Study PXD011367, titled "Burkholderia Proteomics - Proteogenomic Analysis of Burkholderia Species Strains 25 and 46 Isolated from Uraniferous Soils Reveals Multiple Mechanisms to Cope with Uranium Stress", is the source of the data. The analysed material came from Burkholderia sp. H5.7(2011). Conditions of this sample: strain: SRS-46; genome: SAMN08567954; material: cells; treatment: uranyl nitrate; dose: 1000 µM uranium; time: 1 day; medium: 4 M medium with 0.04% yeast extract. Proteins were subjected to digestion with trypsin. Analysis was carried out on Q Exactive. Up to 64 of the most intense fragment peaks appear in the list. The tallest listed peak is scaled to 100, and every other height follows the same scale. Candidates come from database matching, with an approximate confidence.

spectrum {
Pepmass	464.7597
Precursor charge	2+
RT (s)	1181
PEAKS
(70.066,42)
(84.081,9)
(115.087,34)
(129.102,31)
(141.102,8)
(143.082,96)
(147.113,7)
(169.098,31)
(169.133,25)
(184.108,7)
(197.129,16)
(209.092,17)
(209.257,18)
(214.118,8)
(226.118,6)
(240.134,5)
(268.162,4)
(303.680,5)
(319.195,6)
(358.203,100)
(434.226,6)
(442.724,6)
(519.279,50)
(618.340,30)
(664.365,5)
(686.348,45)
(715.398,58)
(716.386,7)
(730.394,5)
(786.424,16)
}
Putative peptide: AAAPVAETAK
Estimated confidence: very strong
PTMs: none | Theoretical neutral mass: 927.5025 Da | Error: +2.5 ppm | Intensity explained: 81% | Bonds covered: 6 of 9 | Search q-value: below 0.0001 | Protein match: Lon protease (lon, A0AB74DBG3) | Position in protein: 788-797 | Stretches of unproven order: A6-E7, T8-A9
Assigned peaks: [(147.113, "y1"), (319.195, "y3"), (519.279, "y5"), (618.340, "y6"), (715.398, "y7"), (358.203, "y7++"), (786.424, "y8"), (143.082, "b2"), (214.118, "b3"), (129.102, "y1-H2O"), (115.087, "a2"), (141.102, "int AP-CO"), (169.098, "int AP"), (169.133, "int PV-CO"), (197.129, "int PV"), (240.134, "int AAP"), (70.066, "immonium P"), (84.081, "immonium K-NH3")]